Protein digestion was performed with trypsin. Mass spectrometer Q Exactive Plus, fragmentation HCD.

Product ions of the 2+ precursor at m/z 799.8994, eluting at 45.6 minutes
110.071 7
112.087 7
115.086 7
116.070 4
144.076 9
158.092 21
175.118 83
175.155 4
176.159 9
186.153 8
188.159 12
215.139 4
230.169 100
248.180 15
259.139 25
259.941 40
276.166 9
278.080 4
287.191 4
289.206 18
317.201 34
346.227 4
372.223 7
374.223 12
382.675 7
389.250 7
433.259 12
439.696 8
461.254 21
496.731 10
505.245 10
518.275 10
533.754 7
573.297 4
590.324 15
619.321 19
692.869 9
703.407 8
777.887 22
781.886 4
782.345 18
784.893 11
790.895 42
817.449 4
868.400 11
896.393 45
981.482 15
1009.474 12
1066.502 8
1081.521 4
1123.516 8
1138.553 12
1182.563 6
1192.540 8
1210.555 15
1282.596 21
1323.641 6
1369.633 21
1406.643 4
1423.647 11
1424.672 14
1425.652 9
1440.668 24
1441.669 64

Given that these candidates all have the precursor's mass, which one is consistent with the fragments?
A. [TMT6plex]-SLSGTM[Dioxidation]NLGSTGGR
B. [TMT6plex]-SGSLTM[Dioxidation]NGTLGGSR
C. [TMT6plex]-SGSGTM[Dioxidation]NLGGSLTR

[TMT6plex]-SGSGTM[Dioxidation]NLGGSLTR, candidate C.

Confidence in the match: 90%
Identified fragments: 112.087 [imm R-NH3], 158.092 [y1-NH3+], 175.118 [y1+], 215.139 [internal LT], 230.169 [cleaved tag], 259.139 [y2-NH3+], 276.166 [y2+], 278.080 [internal M[Dioxidation]N], 289.206 [a1+], 317.201 [b1+], 346.227 [a2+], 372.223 [y3-NH3+], 374.223 [b2+], 389.250 [y3+], 433.259 [a3+], 461.254 [b3+], 518.275 [b4+], 573.297 [y6-NH3+], 590.324 [y6+], 619.321 [b5+], 703.407 [y7+], 782.345 [b6+], 790.895 [precursor-H2O++], 817.449 [y8+], 868.400 [a7+], 896.393 [b7+], 981.482 [a8+], 1009.474 [b8+], 1066.502 [b9+], 1081.521 [y10+], 1123.516 [b10+], 1138.553 [y11+], 1182.563 [a11+], 1192.540 [b11-H2O+], 1210.555 [b11+], 1282.596 [y13+], 1323.641 [b12+], 1424.672 [b13+]